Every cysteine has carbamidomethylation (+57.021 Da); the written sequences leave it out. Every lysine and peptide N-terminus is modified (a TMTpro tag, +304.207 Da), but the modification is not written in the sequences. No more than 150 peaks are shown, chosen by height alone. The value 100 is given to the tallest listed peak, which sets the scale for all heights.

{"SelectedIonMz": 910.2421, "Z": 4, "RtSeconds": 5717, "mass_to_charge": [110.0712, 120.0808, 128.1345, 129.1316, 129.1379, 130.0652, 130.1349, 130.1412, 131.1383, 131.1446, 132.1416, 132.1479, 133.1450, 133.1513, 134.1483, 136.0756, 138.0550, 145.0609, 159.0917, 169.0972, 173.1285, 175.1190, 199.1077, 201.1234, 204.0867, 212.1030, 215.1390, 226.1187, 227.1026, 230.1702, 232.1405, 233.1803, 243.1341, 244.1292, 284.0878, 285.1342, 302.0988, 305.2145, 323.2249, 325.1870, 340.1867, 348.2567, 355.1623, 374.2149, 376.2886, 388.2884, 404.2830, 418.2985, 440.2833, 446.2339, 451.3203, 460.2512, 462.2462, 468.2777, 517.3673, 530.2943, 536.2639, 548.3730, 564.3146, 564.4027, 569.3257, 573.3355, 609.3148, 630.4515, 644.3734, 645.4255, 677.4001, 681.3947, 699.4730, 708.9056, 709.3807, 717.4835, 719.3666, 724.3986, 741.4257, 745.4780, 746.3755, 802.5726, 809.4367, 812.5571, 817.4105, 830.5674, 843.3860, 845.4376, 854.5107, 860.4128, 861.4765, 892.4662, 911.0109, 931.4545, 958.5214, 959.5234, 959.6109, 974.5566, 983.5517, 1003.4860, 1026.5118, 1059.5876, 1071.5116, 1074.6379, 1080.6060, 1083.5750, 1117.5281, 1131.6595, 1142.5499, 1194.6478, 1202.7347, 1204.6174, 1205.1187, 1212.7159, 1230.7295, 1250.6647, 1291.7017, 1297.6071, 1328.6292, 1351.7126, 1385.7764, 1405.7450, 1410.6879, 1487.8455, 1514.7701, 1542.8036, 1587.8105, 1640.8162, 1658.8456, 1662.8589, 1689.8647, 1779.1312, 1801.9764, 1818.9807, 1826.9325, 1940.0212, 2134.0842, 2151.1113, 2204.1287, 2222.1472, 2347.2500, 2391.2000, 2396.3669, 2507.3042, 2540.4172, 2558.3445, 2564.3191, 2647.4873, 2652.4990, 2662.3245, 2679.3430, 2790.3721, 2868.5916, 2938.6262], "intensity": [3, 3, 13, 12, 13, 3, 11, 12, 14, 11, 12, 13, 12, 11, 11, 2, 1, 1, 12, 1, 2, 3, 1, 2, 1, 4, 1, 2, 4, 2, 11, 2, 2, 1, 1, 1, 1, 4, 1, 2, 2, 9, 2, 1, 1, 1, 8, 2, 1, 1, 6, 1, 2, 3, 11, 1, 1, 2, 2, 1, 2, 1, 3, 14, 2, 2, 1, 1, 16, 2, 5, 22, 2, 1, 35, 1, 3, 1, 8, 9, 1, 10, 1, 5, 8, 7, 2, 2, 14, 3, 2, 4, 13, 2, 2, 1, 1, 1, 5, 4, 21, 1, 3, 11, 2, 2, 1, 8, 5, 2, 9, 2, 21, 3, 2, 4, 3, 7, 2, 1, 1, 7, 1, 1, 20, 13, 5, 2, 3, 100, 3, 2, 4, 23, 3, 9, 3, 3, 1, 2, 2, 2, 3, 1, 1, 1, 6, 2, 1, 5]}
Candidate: VLLSLEN(+0.98)GVWAPNLHFHNPNPEIPALLDGR
Probability: 99%
Formula: C161[13C]7H258N42[15N]2O46 | Mass error: +0.4 ppm | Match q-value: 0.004 | Observed mass: 3636.939 Da
Peak identities:
175.12 → y1 +R
232.14 → y2 +G
460.25 → y4 +LD
573.34 → y5 +L
644.37 → y6 +A
741.43 → y7 +P
854.51 → y8 +I
983.55 → y9 +E
1080.61 → y10 +P
1194.65 → y11 +N
1291.70 → y12 +P
1405.75 → y13 +N
1542.80 → y14 +H
1689.86 → y15 +F
845.44 → y15^2+
1826.93 → y16 +H
1940.02 → y17 +L
2151.11 → y19 +PN
2222.15 → y20 +A
1204.62 → y21^2+ +W
2507.30 → y22 +V
2564.32 → y23 +G
2679.34 → y24 +N(+0.98)
404.28 → b1 +V
517.37 → b2 +L
630.45 → b3 +L
717.48 → b4 +S
830.57 → b5 +L
959.61 → b6 +E
1074.64 → b7 +N(+0.98)
1131.66 → b8 +G
1230.73 → b9 +V
1487.85 → b11 +WA
2347.25 → b18
2558.34 → b20 +PN
724.40 → y7-17
2134.08 → y19-17
2204.13 → y20-18
2391.20 → y21-17
2662.32 → y24-17
2790.37 → y25-18
699.47 → b4-18
812.56 → b5-18
1212.72 → b9-18
376.29 → a1
802.57 → a5
1202.73 → a9
169.10 → internal AP
173.13 → internal LS-28
199.11 → internal PE-28
201.12 → internal LS
212.10 → internal PN
215.14 → internal LE-28
227.10 → internal PE
243.13 → internal LE
284.09 → internal EN(+0.98)G-18
285.13 → internal HF
302.10 → internal EN(+0.98)G
325.19 → internal PNL
340.19 → internal PEI
462.25 → internal PNLH
609.31 → internal PNLHF
746.38 → internal PNLHFH
110.07 → imm H
120.08 → imm F
159.09 → imm W
305.21 → whole tag
128.13 → tag reporter
129.13 → tag reporter
129.14 → tag reporter
130.13 → tag reporter
130.14 → tag reporter
131.14 → tag reporter
131.14 → tag reporter
132.14 → tag reporter
132.15 → tag reporter
133.15 → tag reporter
133.15 → tag reporter
134.15 → tag reporter
1205.12 → y21^2+ 13C

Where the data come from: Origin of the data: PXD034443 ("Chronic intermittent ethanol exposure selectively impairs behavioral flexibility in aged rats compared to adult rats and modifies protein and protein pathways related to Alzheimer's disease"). organism=Rattus norvegicus. Sample details: material: hippocampus; time: aged (70 weeks old at start); tmt mix: ethanol gavage and water gavage rats; fraction: 9. Cleaved with trypsin. Analysis was carried out on Q Exactive HF.